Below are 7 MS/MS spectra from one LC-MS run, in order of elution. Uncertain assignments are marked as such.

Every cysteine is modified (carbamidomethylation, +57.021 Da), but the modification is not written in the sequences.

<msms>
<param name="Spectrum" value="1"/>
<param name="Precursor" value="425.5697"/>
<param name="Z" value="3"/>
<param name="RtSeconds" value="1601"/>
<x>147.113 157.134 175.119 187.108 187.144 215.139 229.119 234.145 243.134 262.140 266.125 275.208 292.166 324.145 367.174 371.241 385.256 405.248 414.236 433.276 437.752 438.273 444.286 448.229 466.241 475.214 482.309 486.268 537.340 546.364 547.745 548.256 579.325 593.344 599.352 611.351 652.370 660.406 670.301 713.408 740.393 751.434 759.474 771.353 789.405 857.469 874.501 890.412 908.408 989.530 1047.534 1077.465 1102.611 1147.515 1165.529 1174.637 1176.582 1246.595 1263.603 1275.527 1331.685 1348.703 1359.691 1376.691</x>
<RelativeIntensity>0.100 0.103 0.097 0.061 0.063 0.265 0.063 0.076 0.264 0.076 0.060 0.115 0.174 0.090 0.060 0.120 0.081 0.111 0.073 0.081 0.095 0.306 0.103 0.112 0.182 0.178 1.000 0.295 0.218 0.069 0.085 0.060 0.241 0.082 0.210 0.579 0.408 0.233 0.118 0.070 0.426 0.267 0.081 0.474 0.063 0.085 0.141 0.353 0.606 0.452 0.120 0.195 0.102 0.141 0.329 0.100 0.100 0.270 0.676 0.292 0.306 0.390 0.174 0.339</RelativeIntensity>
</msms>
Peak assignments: 989.530 = y9, 486.268 = y9-H2O²⁺, 660.406 = y6, 874.501 = y8, 1102.611 = y10, 147.113 = y1, 437.752 = y8²⁺, 857.469 = y8-NH3, 433.276 = y4, 759.474 = y7, 546.364 = y5, 187.108 = y2-NH3
Possible identities:
1. ATLDDVNIKTGK (confidence 0.90)

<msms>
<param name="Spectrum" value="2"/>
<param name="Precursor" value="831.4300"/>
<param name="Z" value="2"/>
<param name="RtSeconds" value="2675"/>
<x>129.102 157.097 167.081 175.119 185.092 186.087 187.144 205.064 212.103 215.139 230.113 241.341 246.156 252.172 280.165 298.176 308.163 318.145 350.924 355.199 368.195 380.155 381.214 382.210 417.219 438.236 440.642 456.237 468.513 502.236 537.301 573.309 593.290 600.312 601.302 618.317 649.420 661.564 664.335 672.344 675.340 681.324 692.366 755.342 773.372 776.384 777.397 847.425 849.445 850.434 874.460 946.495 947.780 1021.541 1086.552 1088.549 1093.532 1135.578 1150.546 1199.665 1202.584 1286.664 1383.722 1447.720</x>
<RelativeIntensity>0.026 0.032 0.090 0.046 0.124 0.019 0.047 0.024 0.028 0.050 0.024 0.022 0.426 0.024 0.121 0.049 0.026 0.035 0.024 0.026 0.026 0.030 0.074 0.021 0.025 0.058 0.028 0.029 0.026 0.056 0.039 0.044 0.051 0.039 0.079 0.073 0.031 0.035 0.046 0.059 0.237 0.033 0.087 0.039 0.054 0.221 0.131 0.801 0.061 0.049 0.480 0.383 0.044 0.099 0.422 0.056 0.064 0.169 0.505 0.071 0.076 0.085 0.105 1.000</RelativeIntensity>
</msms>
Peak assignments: 1447.720 = y15, 847.425 = y9, 1150.546 = y12, 246.156 = y2, 1086.552 = y12-CH4SO, 946.495 = y10, 675.340 = y7, 776.384 = y8, 185.092 = int. PS, 280.165 = int. PSI-H2O, 1383.722 = y15-CH4SO, 167.081 = int. PS-H2O, 1286.664 = y14-CH4SO, 601.302 = int. PSIGM[+15.9949]V, 381.214 = b4-H2O, 618.317 = y6, 1093.532 = y11, 502.236 = int. PSIGM[+15.9949], 215.139 = b2, 298.176 = int. PSI, 187.144 = a2, 175.119 = y1, 600.312 = y6-H2O, 318.145 = int. IGM[+15.9949], 157.097 = int. PS-CO, 212.103 = int. ATG-H2O, 355.199 = int. PSIG, 417.219 = int. IGM[+15.9949]V, 230.113 = int. ATG, 205.064 = int. GM[+15.9949]
Possible identities:
1. ITPSIGM[+15.9949]VATGSVADAR (confidence 0.99)

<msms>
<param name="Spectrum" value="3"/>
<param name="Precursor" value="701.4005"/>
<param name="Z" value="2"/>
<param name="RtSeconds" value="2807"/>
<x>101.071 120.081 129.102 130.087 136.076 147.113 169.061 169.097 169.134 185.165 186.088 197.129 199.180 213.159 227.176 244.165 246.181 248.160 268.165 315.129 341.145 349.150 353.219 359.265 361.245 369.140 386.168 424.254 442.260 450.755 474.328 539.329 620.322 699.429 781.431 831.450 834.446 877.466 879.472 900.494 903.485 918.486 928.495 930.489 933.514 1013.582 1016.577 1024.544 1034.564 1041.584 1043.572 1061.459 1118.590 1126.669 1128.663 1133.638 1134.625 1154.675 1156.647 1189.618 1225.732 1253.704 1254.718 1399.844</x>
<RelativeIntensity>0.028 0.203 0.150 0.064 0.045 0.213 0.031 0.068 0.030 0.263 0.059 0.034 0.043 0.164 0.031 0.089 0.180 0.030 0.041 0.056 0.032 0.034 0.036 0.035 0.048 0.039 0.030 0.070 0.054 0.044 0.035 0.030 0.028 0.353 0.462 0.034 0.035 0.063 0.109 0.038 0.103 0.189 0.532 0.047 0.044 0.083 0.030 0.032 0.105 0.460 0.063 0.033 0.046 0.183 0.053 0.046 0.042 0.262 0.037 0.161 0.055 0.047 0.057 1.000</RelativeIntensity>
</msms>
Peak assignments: 185.165 = a2, 147.113 = y1, 918.486 = y8, 213.159 = b2, 129.102 = y1-H2O, 130.087 = y1-NH3, 361.245 = y3, 353.219 = b4-H2O, 474.328 = y4, 831.450 = y7, 248.160 = y2, 101.071 = Q immonium
Possible identities:
1. LVASLSNQDILTK (confidence 0.99)
Probable second peptide in the scan: RPTLANQFLIVK, 2+, precursor 700.42. Ions: 246.181 = y2, 359.265 = y3, 539.329 = b5, 781.431 = b7, 928.495 = b8, 1041.584 = b9

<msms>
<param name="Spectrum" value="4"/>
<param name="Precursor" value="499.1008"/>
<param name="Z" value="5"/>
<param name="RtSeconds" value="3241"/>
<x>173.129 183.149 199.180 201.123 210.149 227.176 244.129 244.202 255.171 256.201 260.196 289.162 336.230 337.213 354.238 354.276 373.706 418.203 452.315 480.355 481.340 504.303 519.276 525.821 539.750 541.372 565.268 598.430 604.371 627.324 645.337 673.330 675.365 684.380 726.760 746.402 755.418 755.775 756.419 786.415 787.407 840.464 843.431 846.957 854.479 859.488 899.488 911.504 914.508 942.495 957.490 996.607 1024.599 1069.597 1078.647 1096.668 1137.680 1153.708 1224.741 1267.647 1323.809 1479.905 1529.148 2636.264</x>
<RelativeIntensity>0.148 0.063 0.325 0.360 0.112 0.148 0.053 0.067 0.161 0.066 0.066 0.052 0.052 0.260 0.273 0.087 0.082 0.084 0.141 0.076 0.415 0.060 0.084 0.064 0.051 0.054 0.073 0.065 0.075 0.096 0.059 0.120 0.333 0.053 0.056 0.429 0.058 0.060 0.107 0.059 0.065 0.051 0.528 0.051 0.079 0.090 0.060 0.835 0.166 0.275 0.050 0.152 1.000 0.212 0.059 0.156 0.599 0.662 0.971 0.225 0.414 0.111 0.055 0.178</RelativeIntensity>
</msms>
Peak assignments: 1224.741 = y12, 1153.708 = y11, 1323.809 = y13, 199.180 = a2, 1069.597 = b11, 1096.668 = y10, 227.176 = b2, 1479.905 = y15, 604.371 = y12-NH3²⁺, 260.196 = y2, 598.430 = y5, 899.488 = b9, 755.775 = y23³⁺, 755.418 = b17²⁺, 726.760 = y22³⁺
Possible identities:
1. IISSDARGVIGVVAGGGRIDKPLLK (confidence 0.99)

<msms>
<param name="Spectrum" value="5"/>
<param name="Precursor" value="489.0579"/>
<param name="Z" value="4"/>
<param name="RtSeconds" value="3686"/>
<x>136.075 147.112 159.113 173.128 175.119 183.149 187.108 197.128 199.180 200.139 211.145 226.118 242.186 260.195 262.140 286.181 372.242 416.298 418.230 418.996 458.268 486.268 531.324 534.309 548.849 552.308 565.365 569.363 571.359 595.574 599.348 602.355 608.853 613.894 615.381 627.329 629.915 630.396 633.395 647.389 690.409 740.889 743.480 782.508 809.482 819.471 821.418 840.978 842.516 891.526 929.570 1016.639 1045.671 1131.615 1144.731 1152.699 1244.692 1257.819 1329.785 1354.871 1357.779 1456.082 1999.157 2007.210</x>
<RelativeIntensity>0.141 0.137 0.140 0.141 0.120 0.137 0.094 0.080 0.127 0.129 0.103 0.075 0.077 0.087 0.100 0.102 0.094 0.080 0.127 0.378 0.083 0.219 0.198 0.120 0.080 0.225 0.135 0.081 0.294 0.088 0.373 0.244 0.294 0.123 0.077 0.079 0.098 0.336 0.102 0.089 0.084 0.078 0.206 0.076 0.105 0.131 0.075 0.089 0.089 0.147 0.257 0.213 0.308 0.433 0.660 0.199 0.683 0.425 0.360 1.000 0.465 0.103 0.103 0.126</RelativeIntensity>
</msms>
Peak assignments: 1354.871 = y11, 1144.731 = y9, 1257.819 = y10, 599.348 = b5, 1045.671 = y8, 571.359 = a5, 929.570 = y7-NH3, 486.268 = b4, 891.526 = b8-NH3, 147.112 = y1, 200.139 = y3-NH3²⁺, 809.482 = b7, 842.516 = y14²⁺, 260.195 = y2, 416.298 = y3, 242.186 = y2-H2O, 782.508 = y6-NH3
Possible identities:
1. LRESLPLVVFLRNRLK (confidence 0.99)

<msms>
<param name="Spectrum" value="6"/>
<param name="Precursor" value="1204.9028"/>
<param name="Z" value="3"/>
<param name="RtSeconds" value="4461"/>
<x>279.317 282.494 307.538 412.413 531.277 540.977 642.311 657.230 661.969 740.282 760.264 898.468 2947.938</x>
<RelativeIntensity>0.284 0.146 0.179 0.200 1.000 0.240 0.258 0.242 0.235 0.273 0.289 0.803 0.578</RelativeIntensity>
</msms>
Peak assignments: 531.277 = y5, 898.468 = y9, 642.311 = y6-NH3
Possible identities:
1. DNLTLWTDLSEAPAATEEQQQSSQAPAAQPTEGK (confidence 0.60)

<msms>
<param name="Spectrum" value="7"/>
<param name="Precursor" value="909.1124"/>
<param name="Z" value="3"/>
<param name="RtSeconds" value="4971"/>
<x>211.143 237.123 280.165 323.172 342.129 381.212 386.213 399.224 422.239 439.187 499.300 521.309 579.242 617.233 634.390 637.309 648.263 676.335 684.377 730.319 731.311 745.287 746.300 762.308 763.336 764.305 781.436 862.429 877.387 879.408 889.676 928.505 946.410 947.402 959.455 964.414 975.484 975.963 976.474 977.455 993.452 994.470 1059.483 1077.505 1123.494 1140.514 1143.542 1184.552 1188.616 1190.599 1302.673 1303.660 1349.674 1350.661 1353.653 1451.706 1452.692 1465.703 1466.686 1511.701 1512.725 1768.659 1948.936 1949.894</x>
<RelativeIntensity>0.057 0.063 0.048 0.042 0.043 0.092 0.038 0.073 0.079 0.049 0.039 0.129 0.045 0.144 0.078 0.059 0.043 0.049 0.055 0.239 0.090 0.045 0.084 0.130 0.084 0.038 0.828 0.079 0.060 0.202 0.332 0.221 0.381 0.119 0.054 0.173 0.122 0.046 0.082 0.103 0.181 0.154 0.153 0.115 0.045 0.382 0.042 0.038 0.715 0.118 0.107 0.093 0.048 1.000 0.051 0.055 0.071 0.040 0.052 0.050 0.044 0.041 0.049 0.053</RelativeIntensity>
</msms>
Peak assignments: 1350.661 = y11, 1140.514 = y9, 879.408 = y7, 993.452 = y8, 977.455 = b9, 381.212 = int. PVPS, 399.224 = int. TTPV, 237.123 = a2, 637.309 = y4, 1451.706 = y12, 959.455 = b9-H2O, 579.242 = b5, 1123.494 = y9-NH3, 1143.542 = b11-H2O, 764.305 = b7-NH3
Possible identities:
1. TYANETTPVPSITPLFNGANWFER (confidence 0.90)

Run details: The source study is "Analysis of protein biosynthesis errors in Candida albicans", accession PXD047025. The analysed material came from Candida albicans. The study develops mass spectrometry and bioinformatics pipelines to detect low-level amino acid misincorporation across the Candida albicans proteome. It compares a wild-type strain with an engineered strain that misincorporates leucine at high levels at CUG codons. Each lysate was split into 8 gel fractions, and the fractions were reinjected using exclusion lists. Sample details: strain: T0; genotype: wild type; material: cells; medium: YPD; time: exponential phase (OD 1.0-1.5). Protein cleavage by trypsin. The instrument used was Q Exactive.